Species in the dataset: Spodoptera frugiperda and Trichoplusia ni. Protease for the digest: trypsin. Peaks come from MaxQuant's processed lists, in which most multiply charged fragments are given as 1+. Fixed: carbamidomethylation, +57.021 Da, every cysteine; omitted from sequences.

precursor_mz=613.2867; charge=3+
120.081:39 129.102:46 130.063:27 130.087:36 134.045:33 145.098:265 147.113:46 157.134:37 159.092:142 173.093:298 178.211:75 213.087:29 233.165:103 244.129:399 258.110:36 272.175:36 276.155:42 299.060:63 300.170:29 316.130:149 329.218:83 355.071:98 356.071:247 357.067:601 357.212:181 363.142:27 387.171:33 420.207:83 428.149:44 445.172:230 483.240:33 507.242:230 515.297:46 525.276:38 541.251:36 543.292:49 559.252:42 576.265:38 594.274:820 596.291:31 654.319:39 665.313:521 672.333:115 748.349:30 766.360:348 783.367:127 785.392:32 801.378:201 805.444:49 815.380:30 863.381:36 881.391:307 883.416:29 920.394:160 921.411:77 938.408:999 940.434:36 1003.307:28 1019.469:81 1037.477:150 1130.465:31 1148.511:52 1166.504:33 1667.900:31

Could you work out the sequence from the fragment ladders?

The precursor at m/z 613.2867 with charge 3+ has a neutral mass of 1836.838 Da.

y series, reading in from the C-terminus, initial value water plus a proton (19.018):
y1 147.113: +128.095 = K
y2 276.155: +129.042 = E
y4 420.207: +144.052 = maybe G + S; order not shown
y5 507.242: +87.035 = S
y6 594.274: +87.032 = S
y7 665.313: +71.039 = A
y8 766.360: +101.047 = T
y9 881.391: +115.031 = D
y10 938.408: +57.017 = G
y11 1037.477: +99.069 = V
Between the last y ion and the whole peptide (MH+): 800.37 = an open gap

b ions: N-terminus first, starting mass one proton (1.007):
b2 173.093: +172.086 = maybe A + T; order not shown
b3 244.129: +71.036 = A
b4 357.212: +113.083 = L/I
b5 543.292: +186.080 = W
b6 672.333: +129.041 = E
b7 801.378: +129.045 = E

That gives [172.086]ALWEEVGDTASS[144.052]EK; these steps do not settle the rest. Leu and Ile weigh the same, so both are written L.

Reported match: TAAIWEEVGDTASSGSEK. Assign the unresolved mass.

172.086: TA, 172.085 by calculation
144.052: GS, 144.053 by calculation
The whole peptide comes to 1836.838 Da, against 1836.838 measured.

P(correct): 99%
Ions assigned:
y10	938.41
y6	594.27
y7	665.31
b3	244.13
y8	766.36
y9	881.39
b2	173.09
a2	145.10
y5	507.24
int(WEE)	445.17
b7	801.38
b4	357.21
y10-H2O	920.39
y11	1037.48
int(WE)	316.13
imm W	159.09
b7-H2O	783.37
b6	672.33
a4	329.22
y4	420.21
y11-H2O	1019.47
y12-H2O	1148.51
b5	543.29
y1-H2O	129.10
y1	147.11
a5	515.30
y2	276.16
b6-H2O	654.32
y6-H2O	576.27
int(IW-CO)	272.18
y9-H2O	863.38
y1-NH3	130.09
y8-H2O	748.35
int(IW)	300.17